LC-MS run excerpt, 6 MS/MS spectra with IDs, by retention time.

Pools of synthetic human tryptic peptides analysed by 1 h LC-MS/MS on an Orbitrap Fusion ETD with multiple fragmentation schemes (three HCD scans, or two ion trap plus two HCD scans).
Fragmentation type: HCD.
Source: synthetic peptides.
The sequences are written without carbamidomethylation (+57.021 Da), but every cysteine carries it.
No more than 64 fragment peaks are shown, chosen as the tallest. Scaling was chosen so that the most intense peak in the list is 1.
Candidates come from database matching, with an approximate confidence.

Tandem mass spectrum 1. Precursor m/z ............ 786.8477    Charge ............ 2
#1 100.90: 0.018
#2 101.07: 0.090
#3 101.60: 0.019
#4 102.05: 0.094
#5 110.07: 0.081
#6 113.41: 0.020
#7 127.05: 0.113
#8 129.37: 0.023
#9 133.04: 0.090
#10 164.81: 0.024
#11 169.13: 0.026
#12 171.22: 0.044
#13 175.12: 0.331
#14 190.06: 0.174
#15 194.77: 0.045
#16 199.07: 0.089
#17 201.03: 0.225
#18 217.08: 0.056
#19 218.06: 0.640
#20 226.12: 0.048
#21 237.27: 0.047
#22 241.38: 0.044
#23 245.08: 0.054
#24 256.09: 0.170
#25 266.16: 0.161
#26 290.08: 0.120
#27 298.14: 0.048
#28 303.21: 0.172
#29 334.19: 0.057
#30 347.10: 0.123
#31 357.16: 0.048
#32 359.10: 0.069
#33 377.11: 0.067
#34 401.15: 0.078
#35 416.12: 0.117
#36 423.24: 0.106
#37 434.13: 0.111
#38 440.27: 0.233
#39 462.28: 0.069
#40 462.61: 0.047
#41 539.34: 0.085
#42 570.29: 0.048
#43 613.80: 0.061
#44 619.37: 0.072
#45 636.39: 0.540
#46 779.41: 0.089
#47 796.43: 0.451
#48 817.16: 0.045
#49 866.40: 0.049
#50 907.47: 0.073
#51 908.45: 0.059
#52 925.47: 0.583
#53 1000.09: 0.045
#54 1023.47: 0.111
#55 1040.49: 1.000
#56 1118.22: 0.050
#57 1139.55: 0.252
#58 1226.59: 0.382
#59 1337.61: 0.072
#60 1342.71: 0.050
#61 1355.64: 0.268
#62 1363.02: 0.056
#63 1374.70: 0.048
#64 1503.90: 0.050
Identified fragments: E immonium = 102.05 | H immonium = 110.07 | C(cam) immonium = 133.04 | y(1) = 175.12 | a(2) = 190.06 | ES-H2O internal = 199.07 | ES internal = 217.08 | b(2) = 218.06 | DE internal = 245.08 | HK internal = 266.16 | CE internal = 290.08 | y(2) = 303.21 | b(3) = 347.10 | CPV internal = 357.16 | CES-H2O internal = 359.10 | CES internal = 377.11 | b(4)-H2O = 416.12 | y(3)-NH3 = 423.24 | b(4) = 434.13 | y(3) = 440.27 | PVHK internal = 462.28 | y(4) = 539.34 | y(9)^2+ = 570.29 | y(10)^2+ = 613.80 | y(5)-NH3 = 619.37 | y(5) = 636.39 | y(6) = 796.43 | y(7) = 925.47 | y(8)-NH3 = 1023.47 | y(8) = 1040.49 | y(9) = 1139.55 | y(10) = 1226.59 | y(11)-H2O = 1337.61 | y(11) = 1355.64
Candidate: GCESVDECPVHKR - secure

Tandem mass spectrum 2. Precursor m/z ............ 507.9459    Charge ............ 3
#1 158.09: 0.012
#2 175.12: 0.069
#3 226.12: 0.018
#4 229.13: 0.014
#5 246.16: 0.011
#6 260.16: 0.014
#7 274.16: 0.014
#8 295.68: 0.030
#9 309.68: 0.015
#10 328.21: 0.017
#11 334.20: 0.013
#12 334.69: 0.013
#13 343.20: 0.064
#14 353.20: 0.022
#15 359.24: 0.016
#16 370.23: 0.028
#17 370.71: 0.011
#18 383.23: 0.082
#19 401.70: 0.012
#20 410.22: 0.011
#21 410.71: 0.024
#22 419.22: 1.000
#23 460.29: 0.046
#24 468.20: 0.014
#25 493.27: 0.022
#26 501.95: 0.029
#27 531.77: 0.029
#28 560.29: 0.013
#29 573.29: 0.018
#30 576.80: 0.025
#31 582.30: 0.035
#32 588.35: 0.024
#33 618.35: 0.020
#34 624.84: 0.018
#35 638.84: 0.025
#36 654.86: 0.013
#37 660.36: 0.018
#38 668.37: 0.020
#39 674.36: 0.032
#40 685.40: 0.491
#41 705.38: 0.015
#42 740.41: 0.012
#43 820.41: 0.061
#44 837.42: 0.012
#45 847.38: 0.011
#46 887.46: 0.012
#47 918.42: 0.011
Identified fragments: y(1)-NH3 = 158.09 | y(1) = 175.12 | PQ internal = 226.12 | y(2)-NH3 = 229.13 | y(2) = 246.16 | b(5)-NH3^2+ = 274.16 | b(6)-NH3^2+ = 309.68 | y(6)-H2O^2+ = 334.20 | y(6)-NH3^2+ = 334.69 | y(6)^2+ = 343.20 | b(3)-NH3 = 353.20 | y(3) = 359.24 | b(3) = 370.23 | b(8)-H2O^2+ = 410.22 | b(8)-NH3^2+ = 410.71 | b(8)^2+ = 419.22 | y(4) = 460.29 | precursor-H2O^3+ = 501.95 | b(10)^2+ = 531.77 | b(11)-H2O^2+ = 573.29 | y(11)^2+ = 576.80 | b(11)^2+ = 582.30 | y(5) = 588.35 | b(6)-NH3 = 618.35 | b(12)^2+ = 638.84 | y(12)^2+ = 654.86 | y(6)-NH3 = 668.37 | b(13)^2+ = 674.36 | y(6) = 685.40 | b(7)-NH3 = 705.38 | b(8)-NH3 = 820.41 | y(8) = 887.46
Candidate: GRRPPASDPQTLAR - secure

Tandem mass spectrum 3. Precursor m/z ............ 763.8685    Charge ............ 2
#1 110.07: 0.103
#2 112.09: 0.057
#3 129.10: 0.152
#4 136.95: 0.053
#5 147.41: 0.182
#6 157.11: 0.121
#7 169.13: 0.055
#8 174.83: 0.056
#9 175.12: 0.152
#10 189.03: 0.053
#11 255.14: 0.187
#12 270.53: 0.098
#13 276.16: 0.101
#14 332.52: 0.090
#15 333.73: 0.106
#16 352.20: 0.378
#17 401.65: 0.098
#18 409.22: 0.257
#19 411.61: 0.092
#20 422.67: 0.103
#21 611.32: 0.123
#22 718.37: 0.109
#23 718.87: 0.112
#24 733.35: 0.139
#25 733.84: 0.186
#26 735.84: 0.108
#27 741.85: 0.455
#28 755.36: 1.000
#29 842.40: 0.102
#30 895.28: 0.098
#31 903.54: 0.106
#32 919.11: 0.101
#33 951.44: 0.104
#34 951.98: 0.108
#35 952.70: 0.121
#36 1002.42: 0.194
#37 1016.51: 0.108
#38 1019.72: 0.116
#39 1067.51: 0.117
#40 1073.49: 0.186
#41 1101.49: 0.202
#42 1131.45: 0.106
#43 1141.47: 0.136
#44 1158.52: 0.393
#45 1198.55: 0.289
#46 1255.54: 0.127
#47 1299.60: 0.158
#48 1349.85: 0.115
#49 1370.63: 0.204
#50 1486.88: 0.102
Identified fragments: R-NH3 immonium = 112.09 | y(1)-H2O = 157.11 | y(1) = 175.12 | y(2)-NH3 = 255.14 | y(3)-NH3 = 352.20 | b(4)-NH3 = 409.22 | y(6) = 611.32 | precursor-NH3^2+ = 755.36 | y(8) = 842.40 | y(9) = 1002.42 | b(10) = 1101.49 | b(11) = 1158.52 | y(11) = 1198.55 | y(12) = 1299.60 | y(13) = 1370.63
Candidate: RATPVCCAGQGPPR - secure

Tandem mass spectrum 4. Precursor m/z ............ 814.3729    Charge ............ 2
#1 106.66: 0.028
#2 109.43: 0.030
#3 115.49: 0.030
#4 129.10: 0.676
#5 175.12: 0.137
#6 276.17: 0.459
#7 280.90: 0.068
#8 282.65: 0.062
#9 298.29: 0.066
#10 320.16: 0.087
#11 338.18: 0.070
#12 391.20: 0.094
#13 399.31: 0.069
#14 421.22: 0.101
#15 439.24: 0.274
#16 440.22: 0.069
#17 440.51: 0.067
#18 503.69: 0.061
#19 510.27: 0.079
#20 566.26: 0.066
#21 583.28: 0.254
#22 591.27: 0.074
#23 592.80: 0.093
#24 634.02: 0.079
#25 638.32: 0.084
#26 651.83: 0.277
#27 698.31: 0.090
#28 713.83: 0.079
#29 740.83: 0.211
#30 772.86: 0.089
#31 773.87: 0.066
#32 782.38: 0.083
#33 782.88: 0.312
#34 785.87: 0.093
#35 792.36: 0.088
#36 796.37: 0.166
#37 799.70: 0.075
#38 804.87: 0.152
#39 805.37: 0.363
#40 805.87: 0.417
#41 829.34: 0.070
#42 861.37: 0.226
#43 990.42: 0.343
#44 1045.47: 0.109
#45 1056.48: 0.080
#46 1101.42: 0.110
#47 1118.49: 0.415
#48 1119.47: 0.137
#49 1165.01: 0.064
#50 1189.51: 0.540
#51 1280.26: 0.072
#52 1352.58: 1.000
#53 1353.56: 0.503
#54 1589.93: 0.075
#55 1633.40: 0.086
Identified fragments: y(1) = 175.12 | b(2) = 276.17 | y(2) = 338.18 | b(3)-H2O = 421.22 | b(3) = 439.24 | b(4) = 510.27 | y(5)-NH3 = 566.26 | y(5) = 583.28 | b(5) = 638.32 | y(6) = 698.31 | y(12)^2+ = 740.83 | precursor-H2O^2+ = 805.37 | precursor-NH3^2+ = 805.87 | y(7) = 861.37 | y(8) = 990.42 | b(8) = 1045.47 | y(9) = 1118.49 | b(10) = 1189.51 | y(11) = 1352.58
Candidate: FKYAQEYDSGTYR - secure

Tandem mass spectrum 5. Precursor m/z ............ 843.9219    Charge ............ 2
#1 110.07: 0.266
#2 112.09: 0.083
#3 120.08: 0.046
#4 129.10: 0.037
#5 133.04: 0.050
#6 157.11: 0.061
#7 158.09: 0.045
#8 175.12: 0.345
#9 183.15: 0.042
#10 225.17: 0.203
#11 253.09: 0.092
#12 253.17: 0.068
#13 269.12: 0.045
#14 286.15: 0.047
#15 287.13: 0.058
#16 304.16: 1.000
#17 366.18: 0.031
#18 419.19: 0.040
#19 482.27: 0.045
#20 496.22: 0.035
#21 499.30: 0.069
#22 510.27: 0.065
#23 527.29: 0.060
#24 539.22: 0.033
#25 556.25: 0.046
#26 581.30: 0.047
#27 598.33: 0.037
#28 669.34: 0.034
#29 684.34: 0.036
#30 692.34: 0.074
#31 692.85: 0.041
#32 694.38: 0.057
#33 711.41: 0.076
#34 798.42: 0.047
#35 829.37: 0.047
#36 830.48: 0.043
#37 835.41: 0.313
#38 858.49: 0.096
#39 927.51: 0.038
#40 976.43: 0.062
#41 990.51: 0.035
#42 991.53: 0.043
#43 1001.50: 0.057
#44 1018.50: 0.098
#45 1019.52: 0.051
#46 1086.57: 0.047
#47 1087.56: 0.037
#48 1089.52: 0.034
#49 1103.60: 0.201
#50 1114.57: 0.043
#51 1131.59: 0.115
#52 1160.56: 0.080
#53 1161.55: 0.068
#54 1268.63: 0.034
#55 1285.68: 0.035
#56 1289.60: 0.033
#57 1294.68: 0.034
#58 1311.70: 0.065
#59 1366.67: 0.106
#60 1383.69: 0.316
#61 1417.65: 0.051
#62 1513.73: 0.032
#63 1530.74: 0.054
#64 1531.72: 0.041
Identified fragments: H immonium = 110.07 | R-NH3 immonium = 112.09 | F immonium = 120.08 | C(cam) immonium = 133.04 | y(1)-H2O = 157.11 | y(1)-NH3 = 158.09 | y(1) = 175.12 | HD internal = 253.09 | b(2)-NH3 = 253.17 | y(2)-H2O = 286.15 | y(2)-NH3 = 287.13 | y(2) = 304.16 | LHD internal = 366.18 | y(3) = 419.19 | a(4) = 499.30 | b(4)-NH3 = 510.27 | b(4) = 527.29 | y(4)-NH3 = 539.22 | y(4) = 556.25 | b(5)-NH3 = 581.30 | b(5) = 598.33 | y(5) = 669.34 | b(11)^2+ = 692.34 | b(6)-NH3 = 694.38 | b(6) = 711.41 | y(6) = 829.37 | a(7) = 830.48 | precursor-NH3^2+ = 835.41 | b(7) = 858.49 | y(7) = 976.43 | b(8)-NH3 = 1001.50 | b(8) = 1018.50 | y(8) = 1089.52 | a(9) = 1103.60 | b(9)-NH3 = 1114.57 | b(9) = 1131.59 | y(9) = 1160.56 | y(10) = 1289.60 | b(11)-NH3 = 1366.67 | b(11) = 1383.69 | y(11) = 1417.65 | y(12)-NH3 = 1513.73 | y(12) = 1530.74
Candidate: RIQEALFCLHDER - secure

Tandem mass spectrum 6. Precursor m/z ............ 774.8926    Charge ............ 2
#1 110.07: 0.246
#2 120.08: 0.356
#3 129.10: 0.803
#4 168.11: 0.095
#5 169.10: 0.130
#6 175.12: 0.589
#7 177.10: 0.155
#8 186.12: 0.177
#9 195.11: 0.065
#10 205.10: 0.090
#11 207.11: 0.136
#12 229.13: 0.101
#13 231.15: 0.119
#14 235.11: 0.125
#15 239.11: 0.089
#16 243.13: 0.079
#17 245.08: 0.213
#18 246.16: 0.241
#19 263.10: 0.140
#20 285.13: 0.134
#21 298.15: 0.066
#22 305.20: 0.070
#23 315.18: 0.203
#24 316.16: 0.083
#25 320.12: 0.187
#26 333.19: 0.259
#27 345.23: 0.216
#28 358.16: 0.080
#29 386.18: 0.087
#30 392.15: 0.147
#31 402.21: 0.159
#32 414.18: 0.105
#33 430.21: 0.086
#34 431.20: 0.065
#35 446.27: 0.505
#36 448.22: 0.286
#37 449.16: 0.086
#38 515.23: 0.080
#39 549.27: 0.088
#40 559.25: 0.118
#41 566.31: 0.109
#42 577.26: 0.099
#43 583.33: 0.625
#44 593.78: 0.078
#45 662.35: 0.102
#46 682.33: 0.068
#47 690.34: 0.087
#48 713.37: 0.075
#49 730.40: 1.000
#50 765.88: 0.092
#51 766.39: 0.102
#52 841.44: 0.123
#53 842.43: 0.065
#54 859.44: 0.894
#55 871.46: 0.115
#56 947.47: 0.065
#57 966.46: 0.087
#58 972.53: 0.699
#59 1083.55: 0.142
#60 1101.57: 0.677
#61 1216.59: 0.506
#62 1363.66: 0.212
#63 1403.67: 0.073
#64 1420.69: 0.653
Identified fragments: H immonium = 110.07 | F immonium = 120.08 | b(2)-H2O = 168.11 | b(2)-NH3 = 169.10 | y(1) = 175.12 | GF-CO internal = 177.10 | b(2) = 186.12 | GF internal = 205.10 | y(2)-NH3 = 229.13 | FD-CO internal = 235.11 | HT internal = 239.11 | EL internal = 243.13 | DE internal = 245.08 | y(2) = 246.16 | FD internal = 263.10 | FH internal = 285.13 | a(3) = 305.20 | b(3)-H2O = 315.18 | b(3)-NH3 = 316.16 | GFD internal = 320.12 | b(3) = 333.19 | y(3) = 345.23 | DEL internal = 358.16 | FHT internal = 386.18 | FDE internal = 392.15 | EFH internal = 414.18 | b(4)-H2O = 430.21 | b(4)-NH3 = 431.20 | y(4) = 446.27 | b(4) = 448.22 | EFHT internal = 515.23 | a(5) = 549.27 | b(5)-H2O = 559.25 | y(5)-NH3 = 566.31 | b(5) = 577.26 | y(5) = 583.33 | b(10)-H2O^2+ = 593.78 | a(6) = 662.35 | y(11)^2+ = 682.33 | b(6) = 690.34 | y(6)-NH3 = 713.37 | y(6) = 730.40 | y(7)-H2O = 841.44 | y(7) = 859.44 | b(8) = 966.46 | y(8) = 972.53 | y(9)-H2O = 1083.55 | y(9) = 1101.57 | y(10) = 1216.59 | y(11) = 1363.66 | y(12)-NH3 = 1403.67 | y(12) = 1420.69
Candidate: KGFDELEFHTVAR - secure